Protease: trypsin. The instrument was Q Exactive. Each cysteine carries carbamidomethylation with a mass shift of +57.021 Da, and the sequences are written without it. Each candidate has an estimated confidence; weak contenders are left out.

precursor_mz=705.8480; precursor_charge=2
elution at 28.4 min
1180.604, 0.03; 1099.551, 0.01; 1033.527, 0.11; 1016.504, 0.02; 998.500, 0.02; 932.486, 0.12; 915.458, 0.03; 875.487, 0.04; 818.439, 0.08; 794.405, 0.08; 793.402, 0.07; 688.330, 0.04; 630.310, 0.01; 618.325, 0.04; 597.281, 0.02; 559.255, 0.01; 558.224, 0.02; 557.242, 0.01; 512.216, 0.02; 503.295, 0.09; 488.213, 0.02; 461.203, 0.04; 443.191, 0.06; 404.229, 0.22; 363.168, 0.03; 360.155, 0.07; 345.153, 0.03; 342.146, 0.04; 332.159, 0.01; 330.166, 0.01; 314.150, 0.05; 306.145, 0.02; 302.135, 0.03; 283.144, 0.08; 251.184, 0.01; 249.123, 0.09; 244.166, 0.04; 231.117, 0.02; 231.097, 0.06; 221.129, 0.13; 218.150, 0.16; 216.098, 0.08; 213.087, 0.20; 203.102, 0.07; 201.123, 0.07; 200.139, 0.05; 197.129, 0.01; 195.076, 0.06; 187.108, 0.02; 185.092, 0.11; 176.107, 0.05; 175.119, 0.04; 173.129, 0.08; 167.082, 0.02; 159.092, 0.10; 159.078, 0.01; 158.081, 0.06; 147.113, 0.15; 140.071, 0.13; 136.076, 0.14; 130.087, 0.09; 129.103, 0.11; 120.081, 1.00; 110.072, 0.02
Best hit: ETFTNLSDVWAK (confidence 99%)
Elemental formula: C64H95N15O21
Calculated mass: 1409.6827 Da
Precursor mass error: -0.9 ppm
Bonds covered: 9 of 11
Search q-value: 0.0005
Residues the ladder does not order: E1-T2, L6-S7
Fragment matches: 120.081 [F immonium] | 129.103 [y1-H2O] | 130.087 [y1-NH3] | 147.113 [y1] | 159.092 [W immonium] | 200.139 [y2-H2O] | 201.123 [y2-NH3] | 203.102 [a2] | 213.087 [b2-H2O] | 216.098 [TN internal] | 218.150 [y2] | 221.129 [TF-CO internal] | 231.097 [b2] | 249.123 [TF internal] | 302.135 [SDV internal] | 345.153 [FTN-H2O internal] | 360.155 [b3-H2O] | 363.168 [FTN internal] | 404.229 [y3] | 461.203 [b4-H2O] | 488.213 [SDVW internal] | 503.295 [y4] | 618.325 [y5] | 688.330 [b6-H2O] | 818.439 [y7] | 915.458 [y8-NH3] | 932.486 [y8] | 1016.504 [y9-NH3] | 1033.527 [y9] | 1180.604 [y10]